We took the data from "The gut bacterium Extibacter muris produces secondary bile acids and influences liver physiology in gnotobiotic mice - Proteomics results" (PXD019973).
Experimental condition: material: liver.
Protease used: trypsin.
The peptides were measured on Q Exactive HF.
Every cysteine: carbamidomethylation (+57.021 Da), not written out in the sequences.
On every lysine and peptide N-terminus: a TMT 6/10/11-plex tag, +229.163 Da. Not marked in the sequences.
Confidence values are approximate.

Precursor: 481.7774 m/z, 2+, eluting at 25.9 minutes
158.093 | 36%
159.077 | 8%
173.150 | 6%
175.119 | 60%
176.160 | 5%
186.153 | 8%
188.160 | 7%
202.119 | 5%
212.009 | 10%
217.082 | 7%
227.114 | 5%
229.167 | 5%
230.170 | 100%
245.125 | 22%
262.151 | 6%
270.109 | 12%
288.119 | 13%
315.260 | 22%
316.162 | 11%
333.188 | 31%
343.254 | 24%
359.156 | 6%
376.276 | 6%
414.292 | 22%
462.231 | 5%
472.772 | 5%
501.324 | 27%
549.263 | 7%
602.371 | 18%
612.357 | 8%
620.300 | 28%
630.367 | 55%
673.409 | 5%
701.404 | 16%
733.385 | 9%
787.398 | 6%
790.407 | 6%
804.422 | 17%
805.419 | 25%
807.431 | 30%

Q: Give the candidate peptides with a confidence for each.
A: IASEASR 99%

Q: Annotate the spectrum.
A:
ion	m/z
y1-NH3	158.093
AS internal	159.077
y1	175.119
SE internal	217.082
whole tag	230.170
y2-NH3	245.125
y2	262.151
ASE-H2O internal	270.109
ASE internal	288.119
a1	315.260
y3-NH3	316.162
y3	333.188
b1	343.254
ASEA internal	359.156
b2	414.292
y4	462.231
parent-H2O^2	472.772
b3	501.324
y5	549.263
a4	602.371
b4-H2O	612.357
y6	620.300
b4	630.367
a5	673.409
b5	701.404

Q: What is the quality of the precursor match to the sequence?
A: Calculated m/z: 481.7771; error: +0.7 ppm.

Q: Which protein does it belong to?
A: H2B.U histone 2 (H2bu2, Q9D2U9), residues 74 to 80 (not unique: other genes encoding it, 9).

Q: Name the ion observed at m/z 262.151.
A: At m/z 262.151: y2, corresponding to the last 2 residues (SR), charge 1+.

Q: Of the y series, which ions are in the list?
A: y1, y2, y3, y4, y5 and y6.